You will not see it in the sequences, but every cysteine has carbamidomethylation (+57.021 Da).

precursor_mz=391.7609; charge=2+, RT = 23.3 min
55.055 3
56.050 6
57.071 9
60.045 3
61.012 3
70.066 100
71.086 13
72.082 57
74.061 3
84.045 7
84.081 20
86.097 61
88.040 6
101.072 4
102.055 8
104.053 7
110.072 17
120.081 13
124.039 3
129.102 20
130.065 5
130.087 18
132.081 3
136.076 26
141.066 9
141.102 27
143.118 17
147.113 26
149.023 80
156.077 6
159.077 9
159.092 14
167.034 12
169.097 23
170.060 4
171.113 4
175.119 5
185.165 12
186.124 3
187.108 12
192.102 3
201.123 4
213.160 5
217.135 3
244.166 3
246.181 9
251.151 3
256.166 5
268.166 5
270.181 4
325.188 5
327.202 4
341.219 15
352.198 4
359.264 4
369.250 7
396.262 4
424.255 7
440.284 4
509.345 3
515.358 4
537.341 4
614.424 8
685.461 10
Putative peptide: PAVGVLVK
Confidence: 0.99
Could also be: none
Molecular formula: C37H67N9O9 | Calculated mass: 781.5062 Da | Precursor mass error: +1.4 ppm | Matched intensity: 59% | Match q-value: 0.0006 | Order not shown by the fragments: none
Ion assignments: 147.113: y1, 246.181: y2, 359.264: y3, 515.358: y5, 614.424: y6, 685.461: y7, 169.097: b2, 268.166: b3, 325.188: b4, 424.255: b5, 537.341: b6, 129.102: y1-18, 130.087: y1-17, 141.102: a2, 396.262: a5, 509.345: a6, 143.118: int AV-28, 171.113: int AV, 185.165: int VL-28, 213.160: int VL, 256.166: int VGV, 270.181: int GVL, 327.202: int AVGV, 369.250: int VGVL, 70.066: imm. P, 72.082: imm. V, 84.081: imm. K-17, 86.097: imm. L/I

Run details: Enzyme: trypsin. The experiment used HCD for fragmentation.